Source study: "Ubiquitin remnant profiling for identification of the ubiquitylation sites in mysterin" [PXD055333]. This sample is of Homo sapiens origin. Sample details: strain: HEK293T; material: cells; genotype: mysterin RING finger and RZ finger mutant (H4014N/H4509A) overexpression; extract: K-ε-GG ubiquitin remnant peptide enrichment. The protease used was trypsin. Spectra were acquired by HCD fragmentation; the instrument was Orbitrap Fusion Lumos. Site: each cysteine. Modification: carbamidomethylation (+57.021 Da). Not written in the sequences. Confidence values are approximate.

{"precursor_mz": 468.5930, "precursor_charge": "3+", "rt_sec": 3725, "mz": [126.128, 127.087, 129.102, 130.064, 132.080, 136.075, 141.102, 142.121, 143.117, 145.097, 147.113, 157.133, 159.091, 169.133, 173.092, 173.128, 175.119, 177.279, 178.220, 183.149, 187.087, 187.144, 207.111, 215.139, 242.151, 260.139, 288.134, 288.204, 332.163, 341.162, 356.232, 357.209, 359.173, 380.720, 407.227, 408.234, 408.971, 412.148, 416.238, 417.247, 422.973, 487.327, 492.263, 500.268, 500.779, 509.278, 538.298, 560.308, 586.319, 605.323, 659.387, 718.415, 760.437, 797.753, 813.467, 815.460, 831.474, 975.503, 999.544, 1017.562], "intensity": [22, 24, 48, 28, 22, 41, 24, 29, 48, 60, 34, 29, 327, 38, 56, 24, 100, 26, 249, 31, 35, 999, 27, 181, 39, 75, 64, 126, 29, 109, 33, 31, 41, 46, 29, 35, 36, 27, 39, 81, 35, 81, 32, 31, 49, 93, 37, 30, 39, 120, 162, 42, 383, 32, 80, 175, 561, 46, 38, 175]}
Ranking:
1. TLATWATK[GG]ELR (0.99)
Modified residues: a diglycine remnant of ubiquitin on K8 | Molecular formula: C62H102N18O19 | Monoisotopic mass: 1402.7569 Da | Precursor mass error: +0.2 ppm | Explained intensity: 70% | Source protein: Importin subunit beta-1 (KPNB1, Q14974) | Position in protein: 860-870 | Species: Homo sapiens | Observed mass: 1402.757 Da
Marked peaks:
AT-CO internal 145.097
imm(W) 159.091
AT internal 173.092
y1 175.119
a2 187.144
b2 215.139
TW-CO internal 260.139
TW internal 288.134
y2 288.204
ATW-H2O internal 341.162
ATW internal 359.173
y5²⁺ 380.720
y6-H2O²⁺ 407.227
y6²⁺ 416.238
y3 417.247
y7-H2O²⁺ 500.268
y7²⁺ 509.278
y9-H2O²⁺ 586.319
y4 659.387
y5 760.437
y6-H2O 813.467
y6 831.474
y7-H2O 999.544
y7 1017.562